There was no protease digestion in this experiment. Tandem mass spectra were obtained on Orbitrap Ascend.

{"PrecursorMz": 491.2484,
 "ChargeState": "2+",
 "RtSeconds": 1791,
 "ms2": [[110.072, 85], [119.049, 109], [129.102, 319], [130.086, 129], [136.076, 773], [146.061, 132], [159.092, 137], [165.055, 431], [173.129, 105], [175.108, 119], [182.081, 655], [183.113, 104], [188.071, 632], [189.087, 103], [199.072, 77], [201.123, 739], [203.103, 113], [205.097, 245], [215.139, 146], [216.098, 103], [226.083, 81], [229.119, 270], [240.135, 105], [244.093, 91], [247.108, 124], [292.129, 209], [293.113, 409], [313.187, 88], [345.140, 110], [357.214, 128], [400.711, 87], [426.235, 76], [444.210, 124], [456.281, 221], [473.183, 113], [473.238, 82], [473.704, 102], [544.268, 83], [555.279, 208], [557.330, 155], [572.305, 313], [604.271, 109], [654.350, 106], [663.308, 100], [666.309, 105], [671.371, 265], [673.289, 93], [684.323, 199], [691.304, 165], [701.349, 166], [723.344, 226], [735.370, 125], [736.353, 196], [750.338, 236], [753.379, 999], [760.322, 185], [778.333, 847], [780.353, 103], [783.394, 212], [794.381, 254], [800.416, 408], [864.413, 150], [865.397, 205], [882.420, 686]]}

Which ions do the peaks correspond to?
{"182.08": "y1 +Y", "753.38": "y6", "882.42": "y7 +E", "229.12": "b2 +VE", "357.21": "b3 +K", "456.28": "b4 +V", "557.33": "b5 +T", "671.37": "b6 +N", "800.42": "b7 +E", "400.71": "b7++", "293.11": "y2-H2O", "735.37": "y6-H2O", "736.35": "y6-NH3", "864.41": "y7-H2O", "865.40": "y7-NH3", "654.35": "b6-NH3", "783.39": "b7-NH3", "201.12": "a2", "216.10": "int. TN", "226.08": "int. NE-H2O", "244.09": "int. NE", "345.14": "int. TNE", "444.21": "int. VTNE", "136.08": "imm. Y"}

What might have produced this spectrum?
VEKVTNEY, 99%

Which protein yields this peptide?
NAD kinase 2, mitochondrial (NADK2, Q4G0N4), residues 353 to 360.

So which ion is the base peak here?
The signal at m/z 753.379 corresponds to y6, namely the last 6 residues (KVTNEY), charge 1+.

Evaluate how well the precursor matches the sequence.
The calculated m/z equals 491.2480; accordingly, the error equals +0.8 ppm.

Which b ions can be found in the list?
b2, b3, b4, b5, b6 and b7.